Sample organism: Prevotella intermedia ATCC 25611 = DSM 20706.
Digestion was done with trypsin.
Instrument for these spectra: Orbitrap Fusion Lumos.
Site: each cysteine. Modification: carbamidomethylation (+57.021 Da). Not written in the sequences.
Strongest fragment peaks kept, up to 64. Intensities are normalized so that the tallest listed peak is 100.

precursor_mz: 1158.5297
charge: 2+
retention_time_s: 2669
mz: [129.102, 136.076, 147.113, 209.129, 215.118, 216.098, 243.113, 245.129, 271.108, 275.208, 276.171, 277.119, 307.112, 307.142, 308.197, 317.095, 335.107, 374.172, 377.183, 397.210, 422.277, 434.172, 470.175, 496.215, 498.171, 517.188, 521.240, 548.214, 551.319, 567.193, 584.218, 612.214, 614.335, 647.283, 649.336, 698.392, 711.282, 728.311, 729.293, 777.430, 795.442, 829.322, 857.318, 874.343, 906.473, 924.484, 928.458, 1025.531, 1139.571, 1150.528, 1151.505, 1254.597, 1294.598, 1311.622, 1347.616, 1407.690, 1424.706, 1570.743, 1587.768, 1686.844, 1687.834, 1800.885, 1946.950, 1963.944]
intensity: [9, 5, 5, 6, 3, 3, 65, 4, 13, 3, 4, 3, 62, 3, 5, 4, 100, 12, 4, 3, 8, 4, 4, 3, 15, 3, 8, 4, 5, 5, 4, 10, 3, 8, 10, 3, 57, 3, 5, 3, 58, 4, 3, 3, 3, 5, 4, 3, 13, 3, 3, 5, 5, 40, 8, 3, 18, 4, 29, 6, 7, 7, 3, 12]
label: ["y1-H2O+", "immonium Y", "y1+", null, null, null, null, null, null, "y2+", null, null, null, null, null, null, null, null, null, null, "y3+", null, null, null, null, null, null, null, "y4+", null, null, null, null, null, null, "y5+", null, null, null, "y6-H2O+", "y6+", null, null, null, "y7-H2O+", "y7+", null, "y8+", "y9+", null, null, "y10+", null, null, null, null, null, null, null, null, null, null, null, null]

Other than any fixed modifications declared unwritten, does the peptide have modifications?
No reportable modification.

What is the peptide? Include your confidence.
MYYNVYIDDNTEPFEFKK
Match probability: 0.99

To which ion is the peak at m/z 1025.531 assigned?
The annotation at m/z 1025.531 is y8+, which stands for the last 8 residues (TEPFEFKK), charge 1+.

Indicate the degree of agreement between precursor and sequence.
Against the calculated m/z of 1158.5301, the error is -0.3 ppm.